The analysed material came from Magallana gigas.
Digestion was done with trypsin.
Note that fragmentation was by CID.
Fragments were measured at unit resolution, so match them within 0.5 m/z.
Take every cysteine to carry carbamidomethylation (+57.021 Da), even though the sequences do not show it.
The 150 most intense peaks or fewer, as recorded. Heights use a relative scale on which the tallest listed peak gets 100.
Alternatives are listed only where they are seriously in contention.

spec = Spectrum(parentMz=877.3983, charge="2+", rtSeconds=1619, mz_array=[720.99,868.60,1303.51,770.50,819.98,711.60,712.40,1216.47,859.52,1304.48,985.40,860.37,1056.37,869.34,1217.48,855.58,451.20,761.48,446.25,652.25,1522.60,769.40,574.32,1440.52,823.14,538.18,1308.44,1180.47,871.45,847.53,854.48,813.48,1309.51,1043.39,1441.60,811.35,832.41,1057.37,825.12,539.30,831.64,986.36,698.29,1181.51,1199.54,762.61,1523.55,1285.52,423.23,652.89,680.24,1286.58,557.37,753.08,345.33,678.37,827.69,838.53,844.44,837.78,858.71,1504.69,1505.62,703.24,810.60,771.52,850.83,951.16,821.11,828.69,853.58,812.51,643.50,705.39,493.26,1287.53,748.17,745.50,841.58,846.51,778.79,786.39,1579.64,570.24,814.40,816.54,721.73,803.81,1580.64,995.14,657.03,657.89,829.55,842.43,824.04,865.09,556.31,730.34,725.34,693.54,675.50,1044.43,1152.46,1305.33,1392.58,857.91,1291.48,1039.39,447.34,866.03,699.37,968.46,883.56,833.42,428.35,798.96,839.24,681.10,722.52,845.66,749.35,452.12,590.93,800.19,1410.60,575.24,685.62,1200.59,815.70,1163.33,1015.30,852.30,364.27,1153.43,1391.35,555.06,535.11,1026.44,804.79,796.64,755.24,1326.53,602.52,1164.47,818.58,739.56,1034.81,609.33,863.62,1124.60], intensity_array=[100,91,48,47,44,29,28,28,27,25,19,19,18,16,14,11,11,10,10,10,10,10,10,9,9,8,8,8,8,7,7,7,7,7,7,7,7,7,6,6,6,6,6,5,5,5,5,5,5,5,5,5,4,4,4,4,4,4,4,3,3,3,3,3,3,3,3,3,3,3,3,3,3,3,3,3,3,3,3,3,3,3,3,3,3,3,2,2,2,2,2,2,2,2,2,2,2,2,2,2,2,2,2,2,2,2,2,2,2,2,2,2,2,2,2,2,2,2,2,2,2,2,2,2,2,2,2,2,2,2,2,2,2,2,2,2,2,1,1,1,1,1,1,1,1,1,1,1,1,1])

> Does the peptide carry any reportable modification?
No, there is none to report.

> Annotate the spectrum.
345.33 y3, 423.23 a4, 446.25 y4, 447.34 y4 13C, 451.20 b4, 452.12 b4 13C, 538.18 b5, 556.31 y5-H2O, 574.32 y5, 575.24 y5 13C, 652.25 y11^2, 680.24 b6-H2O, 681.10 b6-H2O 13C, 698.29 b6, 699.37 b6 13C, 720.99 y12^2, 761.48 y13-H2O^2, 769.40 b7, 770.50 y13^2, 819.98 y14^2, 868.60 p-H2O^2, 869.34 p-NH3^2, 871.45 y7, 985.40 y8, 986.36 y8 13C, 1043.39 b9, 1044.43 b9 13C, 1056.37 y9, 1057.37 y9 13C, 1180.47 b10, 1181.51 b10 13C, 1199.54 y10-NH3, 1200.59 y10-NH3 13C, 1216.47 y10, 1217.48 y10 13C, 1285.52 y11-H2O, 1303.51 y11, 1304.48 y11 13C, 1308.44 b11, 1309.51 b11 13C, 1440.52 y12, 1441.60 y12 13C, 1504.69 b13-H2O, 1522.60 b13, 1523.55 b13 13C, 1579.64 b14, 1580.64 b14 13C

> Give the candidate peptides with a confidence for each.
DVVHSCANCHQTIGR (0.99)